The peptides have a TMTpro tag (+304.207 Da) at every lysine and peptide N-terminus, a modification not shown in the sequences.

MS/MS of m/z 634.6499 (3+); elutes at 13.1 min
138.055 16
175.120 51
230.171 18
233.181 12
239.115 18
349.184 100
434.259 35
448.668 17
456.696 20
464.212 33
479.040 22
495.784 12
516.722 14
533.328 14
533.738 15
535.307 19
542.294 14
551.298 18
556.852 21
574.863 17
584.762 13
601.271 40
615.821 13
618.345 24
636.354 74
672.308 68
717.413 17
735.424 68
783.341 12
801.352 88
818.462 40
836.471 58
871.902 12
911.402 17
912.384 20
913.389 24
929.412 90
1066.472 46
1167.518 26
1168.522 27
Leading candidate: ETTVTHQEAHDSSR [0.99]
Formula: C71[13C]7H125N23[15N]2O30
Monoisotopic mass: 1900.9200 Da
Cleavages seen: 12 of 13
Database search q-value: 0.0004
From protein: HCLS1-associated protein X-1 (Hax1, O35387)
Position in protein: 238-251
Organism: Mus musculus
Measured neutral mass: 1900.928 Da
Peak annotations: 349.18 y3+, 929.41 y8+, 801.35 y7+, 636.35 b3+, 672.31 y6+, 735.42 b4+, 836.47 b5+, 175.12 y1+, 1066.47 y9+, 601.27 y5+, 818.46 b5-H2O+, 434.26 b1+, 464.21 y4+, 1168.52 y10+ 13C, 1167.52 y10+, 618.35 b3-H2O+, 456.70 y8-NH3++, 912.38 y8-NH3+, 535.31 b2+, 551.30 b7++, 239.12 int TH, 717.41 b4-H2O+, 911.40 y8-H2O+, 533.74 y9++, 542.29 b7-H2O++, 615.82 b8++, 783.34 y7-H2O+

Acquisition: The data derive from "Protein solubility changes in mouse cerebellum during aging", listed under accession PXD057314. Species sampled: Mus musculus. The study examines how protein solubility in mouse cerebellum changes with age, profiling soluble and insoluble (insolubilome) tissue fractions. Samples were pooled in one 18-plex TMT set, and each run is one basic pH reverse phase fraction of that pooled mix. Enzymatic digestion was performed using trypsin. The measurements used Orbitrap Exploris 480 as the mass spectrometer and HCD for fragmentation.